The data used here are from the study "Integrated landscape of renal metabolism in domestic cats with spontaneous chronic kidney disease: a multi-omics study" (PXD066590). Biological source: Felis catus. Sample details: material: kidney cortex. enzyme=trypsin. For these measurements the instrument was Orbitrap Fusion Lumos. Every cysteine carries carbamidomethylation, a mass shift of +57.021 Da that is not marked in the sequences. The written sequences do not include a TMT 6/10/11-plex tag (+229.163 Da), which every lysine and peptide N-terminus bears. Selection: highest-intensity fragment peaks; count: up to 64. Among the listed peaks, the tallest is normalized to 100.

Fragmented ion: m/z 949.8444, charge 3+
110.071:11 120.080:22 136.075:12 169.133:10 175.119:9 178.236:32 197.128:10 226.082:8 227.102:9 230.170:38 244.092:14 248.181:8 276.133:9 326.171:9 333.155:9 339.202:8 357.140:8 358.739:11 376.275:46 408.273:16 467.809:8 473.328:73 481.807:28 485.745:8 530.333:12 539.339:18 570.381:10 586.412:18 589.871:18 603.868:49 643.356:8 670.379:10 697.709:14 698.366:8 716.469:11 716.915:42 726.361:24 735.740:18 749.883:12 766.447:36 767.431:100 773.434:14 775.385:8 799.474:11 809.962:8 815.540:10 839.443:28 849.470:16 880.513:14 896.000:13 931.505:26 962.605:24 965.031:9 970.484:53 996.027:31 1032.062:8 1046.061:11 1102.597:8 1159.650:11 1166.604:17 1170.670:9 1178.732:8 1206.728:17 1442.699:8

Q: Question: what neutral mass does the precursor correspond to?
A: Taking the proton mass 1.00728 off the m/z and then multiplying by 3 gives 2846.511 Da.

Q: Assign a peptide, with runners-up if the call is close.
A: HETEIMPVFQGLNELIPMYK - 99%

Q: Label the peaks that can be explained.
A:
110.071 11 immonium H
120.080 22 immonium F
136.075 12 immonium Y
169.133 10 unknown
175.119 9 unknown
178.236 32 unknown
197.128 10 unknown
226.082 8 unknown
227.102 9 unknown
230.170 38 tag ion
244.092 14 unknown
248.181 8 unknown
276.133 9 unknown
326.171 9 unknown
333.155 9 FQG internal
339.202 8 unknown
357.140 8 unknown
358.739 11 unknown
376.275 46 y(1)
408.273 16 unknown
467.809 8 unknown
473.328 73 unknown
481.807 28 unknown
485.745 8 b(6)++
530.333 12 unknown
539.339 18 y(2)
570.381 10 unknown
586.412 18 unknown
589.871 18 unknown
603.868 49 unknown
643.356 8 unknown
670.379 10 y(3)
697.709 14 unknown
698.366 8 a(4)
716.469 11 unknown
716.915 42 unknown
726.361 24 b(4)
735.740 18 unknown
749.883 12 b(11)++
766.447 36 unknown
767.431 100 y(4)
773.434 14 unknown
775.385 8 unknown
799.474 11 unknown
809.962 8 unknown
815.540 10 unknown
839.443 28 b(5)
849.470 16 unknown
880.513 14 y(5)
896.000 13 unknown
931.505 26 unknown
962.605 24 unknown
965.031 9 unknown
970.484 53 b(6)
996.027 31 y(15)-H2O++
1032.062 8 unknown
1046.061 11 unknown
1102.597 8 unknown
1159.650 11 unknown
1166.604 17 b(8)
1170.670 9 unknown
1178.732 8 unknown
1206.728 17 unknown
1442.699 8 unknown

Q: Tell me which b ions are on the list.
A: b4, b5, b6, b8 and b11.

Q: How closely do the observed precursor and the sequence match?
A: m/z calculated: 949.8445. Resulting error: -0.1 ppm.